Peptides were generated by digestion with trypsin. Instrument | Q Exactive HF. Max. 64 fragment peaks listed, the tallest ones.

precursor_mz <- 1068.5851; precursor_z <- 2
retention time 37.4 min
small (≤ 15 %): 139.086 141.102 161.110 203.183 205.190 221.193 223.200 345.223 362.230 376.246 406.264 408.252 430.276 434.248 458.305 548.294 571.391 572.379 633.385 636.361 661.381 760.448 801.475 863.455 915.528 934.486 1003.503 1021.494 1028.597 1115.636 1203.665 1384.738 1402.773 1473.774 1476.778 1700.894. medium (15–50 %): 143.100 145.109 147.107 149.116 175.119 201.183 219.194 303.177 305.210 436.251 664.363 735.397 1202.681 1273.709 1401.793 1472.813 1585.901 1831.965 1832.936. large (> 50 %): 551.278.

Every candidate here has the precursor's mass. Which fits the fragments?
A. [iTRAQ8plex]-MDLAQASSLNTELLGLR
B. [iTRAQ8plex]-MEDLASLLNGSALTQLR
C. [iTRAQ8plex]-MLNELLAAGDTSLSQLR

Choose A, [iTRAQ8plex]-MDLAQASSLNTELLGLR.

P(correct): 99%
Ions assigned: 551.278 -> b2; 436.251 -> b1; 175.119 -> y1; 664.363 -> b3; 1585.901 -> y15; 735.397 -> b4; 1831.965 -> b15-NH3; 1472.813 -> y14; 1273.709 -> y12; 1202.681 -> y11; 1401.793 -> y13; 305.210 -> intact tag; 863.455 -> b5; 1700.894 -> y16; 934.486 -> b6; 571.391 -> y5; 345.223 -> y3; 408.252 -> a1; 1115.636 -> y10; 1384.738 -> y13-NH3; 915.528 -> y8; 801.475 -> y7; 636.361 -> a3; 1028.597 -> y9; 458.305 -> y4; 1003.503 -> b7-H2O